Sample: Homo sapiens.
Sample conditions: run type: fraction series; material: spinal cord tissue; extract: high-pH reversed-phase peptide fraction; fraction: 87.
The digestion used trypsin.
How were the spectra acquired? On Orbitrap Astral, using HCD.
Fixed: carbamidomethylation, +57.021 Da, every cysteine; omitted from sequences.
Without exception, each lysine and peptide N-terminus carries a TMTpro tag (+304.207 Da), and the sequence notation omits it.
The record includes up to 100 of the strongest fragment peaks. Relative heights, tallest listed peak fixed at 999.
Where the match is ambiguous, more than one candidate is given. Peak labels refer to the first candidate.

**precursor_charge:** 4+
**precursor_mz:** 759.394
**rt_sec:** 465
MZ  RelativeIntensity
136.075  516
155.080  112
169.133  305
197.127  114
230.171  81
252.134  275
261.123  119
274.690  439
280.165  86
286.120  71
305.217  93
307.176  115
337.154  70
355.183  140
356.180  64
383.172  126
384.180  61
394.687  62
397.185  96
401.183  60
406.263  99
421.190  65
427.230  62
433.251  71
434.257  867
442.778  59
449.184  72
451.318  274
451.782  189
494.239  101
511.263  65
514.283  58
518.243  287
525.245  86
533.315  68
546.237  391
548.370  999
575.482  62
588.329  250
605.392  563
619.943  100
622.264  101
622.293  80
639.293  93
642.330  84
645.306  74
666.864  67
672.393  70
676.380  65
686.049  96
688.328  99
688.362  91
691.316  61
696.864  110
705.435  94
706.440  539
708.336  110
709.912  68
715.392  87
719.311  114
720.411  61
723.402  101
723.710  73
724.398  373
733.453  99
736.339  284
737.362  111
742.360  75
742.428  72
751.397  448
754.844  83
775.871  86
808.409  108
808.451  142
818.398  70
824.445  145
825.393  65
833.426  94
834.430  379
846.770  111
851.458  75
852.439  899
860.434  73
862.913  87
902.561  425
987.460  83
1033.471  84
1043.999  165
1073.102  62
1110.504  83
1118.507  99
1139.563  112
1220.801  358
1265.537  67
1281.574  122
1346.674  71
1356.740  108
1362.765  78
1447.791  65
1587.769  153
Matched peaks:
451.318  y1 +K
548.370  y2 +P
274.690  y2++
605.392  y3 +G
706.440  y4 +T
902.561  y6 +PV
451.782  y6++
533.315  y7++ +Y
1447.791  y11
724.398  y11++
434.257  b1 +E
588.329  b3 +PG
751.397  b4 +Y
852.439  b5 +T
1587.769  b13
442.778  y6-H2O++
666.864  y10-H2O++
715.392  y11-H2O++
834.430  b5-H2O
406.263  a1
723.402  a4
824.445  a5
155.080  internal-PG
169.133  internal-PV-CO
197.127  internal-PV
252.134  internal-PPG
261.123  internal-YP
286.120  internal-PGM
383.172  internal-PPGM
449.184  internal-PGMY
546.237  internal-PPGMY
645.306  internal-PGMYPV
136.075  Y immonium
Top candidate: EPGYTPPGAGNQNPPGMYPVTGPK [0.90]
Chemical formula: C124[13C]14H210N30[15N]4O40S | Calculated monoisotopic mass: 3033.5515 Da | Share of listed intensity explained: 60% | Backbone bonds with an ion: 11 of 23 | Species: Homo sapiens | Order not shown by the fragments: P2-G3, P6-N13, P14-M17, P19-V20